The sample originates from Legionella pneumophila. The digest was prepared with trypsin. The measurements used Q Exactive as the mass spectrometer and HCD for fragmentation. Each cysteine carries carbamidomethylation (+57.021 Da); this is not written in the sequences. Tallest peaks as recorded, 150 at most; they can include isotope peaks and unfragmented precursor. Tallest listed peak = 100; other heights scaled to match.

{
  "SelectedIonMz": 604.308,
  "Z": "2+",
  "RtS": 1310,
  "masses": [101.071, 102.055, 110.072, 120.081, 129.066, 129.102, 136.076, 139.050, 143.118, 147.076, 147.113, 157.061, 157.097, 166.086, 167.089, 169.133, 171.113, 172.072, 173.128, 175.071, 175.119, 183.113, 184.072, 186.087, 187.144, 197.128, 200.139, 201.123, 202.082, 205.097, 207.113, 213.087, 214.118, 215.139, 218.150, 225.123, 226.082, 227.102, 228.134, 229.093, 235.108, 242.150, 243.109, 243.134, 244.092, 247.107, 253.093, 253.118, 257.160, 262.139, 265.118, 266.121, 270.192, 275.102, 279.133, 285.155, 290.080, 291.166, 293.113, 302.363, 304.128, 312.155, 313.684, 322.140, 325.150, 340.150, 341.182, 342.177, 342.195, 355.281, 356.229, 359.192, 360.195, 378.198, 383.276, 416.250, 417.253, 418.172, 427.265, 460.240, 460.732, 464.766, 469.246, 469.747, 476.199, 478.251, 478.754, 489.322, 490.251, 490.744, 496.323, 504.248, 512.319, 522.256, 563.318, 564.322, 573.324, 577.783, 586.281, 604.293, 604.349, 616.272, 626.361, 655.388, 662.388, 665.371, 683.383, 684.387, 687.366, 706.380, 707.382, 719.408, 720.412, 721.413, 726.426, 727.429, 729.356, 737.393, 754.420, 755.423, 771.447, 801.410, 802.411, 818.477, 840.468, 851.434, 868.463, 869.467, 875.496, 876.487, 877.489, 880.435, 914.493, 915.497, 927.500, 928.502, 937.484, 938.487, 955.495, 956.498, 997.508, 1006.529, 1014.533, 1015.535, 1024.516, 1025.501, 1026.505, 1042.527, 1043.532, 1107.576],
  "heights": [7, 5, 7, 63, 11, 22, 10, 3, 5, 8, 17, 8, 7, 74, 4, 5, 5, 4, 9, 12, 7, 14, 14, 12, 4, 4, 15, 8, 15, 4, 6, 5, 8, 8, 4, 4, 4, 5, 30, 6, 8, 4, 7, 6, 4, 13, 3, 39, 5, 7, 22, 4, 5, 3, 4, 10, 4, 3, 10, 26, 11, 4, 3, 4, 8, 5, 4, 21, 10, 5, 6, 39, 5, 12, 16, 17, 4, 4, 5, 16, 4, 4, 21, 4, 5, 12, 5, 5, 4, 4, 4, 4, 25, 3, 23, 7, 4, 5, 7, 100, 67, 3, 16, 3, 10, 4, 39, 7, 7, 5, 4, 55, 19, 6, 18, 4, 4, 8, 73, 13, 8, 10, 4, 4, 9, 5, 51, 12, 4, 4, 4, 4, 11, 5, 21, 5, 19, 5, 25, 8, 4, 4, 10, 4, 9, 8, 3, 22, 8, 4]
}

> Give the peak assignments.
ion	m/z
y1	166.09
b7	754.42
immonium F	120.08
b8	868.46
y2	253.12
b6	683.38
b4	512.32
b9	955.50
b10	1042.53
b9-H2O++	469.25
a9	927.50
b9-H2O	937.48
a7	726.43
b5	626.36
b3	383.28
int. NS	202.08
int. NS-H2O	184.07
b7 isotope	755.42
b9++	478.25
int. AN	186.09
int. SS	175.07
b8 isotope	869.47
int. GA	129.07
a10	1014.53
b6++	342.20
b10-H2O	1024.52
a8	840.47
b9 isotope	956.50
b10-NH3	1025.50
int. LE-CO	215.14
int. SS-H2O	157.06
y2-H2O	235.11
b10 isotope	1043.53
b7-NH3	737.39
int. SS-CO	147.08
int. GA-CO	101.07
int. NGA	243.11
b6 isotope	684.39
int. LE	243.13
b9++ isotope	478.75
b9-H2O isotope	938.49
b8-NH3	851.43
immonium E	102.06
y3	340.15
b2	270.19
a3	355.28
a9 isotope	928.50
y1 isotope	167.09
a7 isotope	727.43
b9-H2O++ isotope	469.75
a10 isotope	1015.54
int. NG	172.07
y3-H2O	322.14
int. EN	244.09
int. EN-H2O	226.08
b6-H2O	665.37
int. LE-H2O	225.12
b5++	313.68
a6	655.39
b10-NH3 isotope	1026.51

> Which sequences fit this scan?
* RLLENGANSSF - very high, 99%

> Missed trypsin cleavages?
1 (after R1).

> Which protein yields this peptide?
Bifunctional protein PutA (putA, A0AAN5Q153), residues 475 to 485; number of other genes with the same peptide: 1.

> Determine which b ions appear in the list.
b2, b3, b4, b5, b6, b7, b8, b9 and b10.